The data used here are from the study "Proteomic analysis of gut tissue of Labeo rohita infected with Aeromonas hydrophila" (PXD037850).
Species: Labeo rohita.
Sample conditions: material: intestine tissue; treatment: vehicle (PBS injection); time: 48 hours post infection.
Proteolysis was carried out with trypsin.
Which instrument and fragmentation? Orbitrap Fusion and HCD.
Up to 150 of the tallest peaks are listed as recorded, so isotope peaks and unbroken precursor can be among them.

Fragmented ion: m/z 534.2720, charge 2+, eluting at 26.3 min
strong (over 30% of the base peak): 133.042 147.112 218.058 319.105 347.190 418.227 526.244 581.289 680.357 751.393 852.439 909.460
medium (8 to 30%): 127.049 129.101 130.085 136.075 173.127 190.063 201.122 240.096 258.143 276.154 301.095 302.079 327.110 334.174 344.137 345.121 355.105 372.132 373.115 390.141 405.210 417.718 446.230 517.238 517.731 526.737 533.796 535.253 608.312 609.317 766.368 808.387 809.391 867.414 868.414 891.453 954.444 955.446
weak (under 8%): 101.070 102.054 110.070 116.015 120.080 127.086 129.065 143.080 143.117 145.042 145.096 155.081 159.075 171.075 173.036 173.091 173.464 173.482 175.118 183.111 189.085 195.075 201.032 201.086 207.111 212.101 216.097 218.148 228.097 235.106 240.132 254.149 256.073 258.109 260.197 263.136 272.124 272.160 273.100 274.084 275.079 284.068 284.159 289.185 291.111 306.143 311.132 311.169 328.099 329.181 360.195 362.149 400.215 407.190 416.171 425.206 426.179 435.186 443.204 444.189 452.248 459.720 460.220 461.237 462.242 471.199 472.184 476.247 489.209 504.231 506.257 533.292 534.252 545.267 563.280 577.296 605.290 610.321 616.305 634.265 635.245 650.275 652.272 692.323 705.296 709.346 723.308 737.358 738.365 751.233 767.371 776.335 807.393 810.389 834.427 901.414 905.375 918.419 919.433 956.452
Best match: LSTGQEYAAK
Match probability: 50%
Alternative assignments: ISTGQEYAAK (50%)
Neutral mass: 1066.529 Da
Peak annotations for the first candidate: 101.070 imm. Q | 102.054 imm. E | 129.101 y1-H2O | 130.085 y1-NH3 | 136.075 imm. Y | 147.112 y1 | 173.127 a2 | 183.111 b2-H2O | 201.122 b2 | 218.148 y2 | 272.160 y3-NH3 | 284.159 b3-H2O | 289.185 y3 | 306.143 internal YAA | 416.171 internal TGQE | 425.206 y8-H2O++ | 435.186 internal EYAA | 452.248 y4 | 563.280 y5-H2O | 581.289 y5 | 692.323 y6-NH3 | 709.346 y6 | 766.368 y7 | 767.371 y7 iso1 | 867.414 y8 | 868.414 y8 iso1 | 954.444 y9 | 955.446 y9 iso1 | 956.452 y9 iso2
Looks chimeric with: C[+57.0215]GTAVYAAEK, charge 2, m/z 535.25; its peaks: 218.058 b2 | 276.154 y2 | 319.105 b3 | 347.190 y3 | 390.141 b4 | 418.227 y4 | 489.209 b5 | 652.272 b6 | 680.357 y6 | 723.308 b7 | 751.393 y7 | 852.439 y8 | 909.460 y9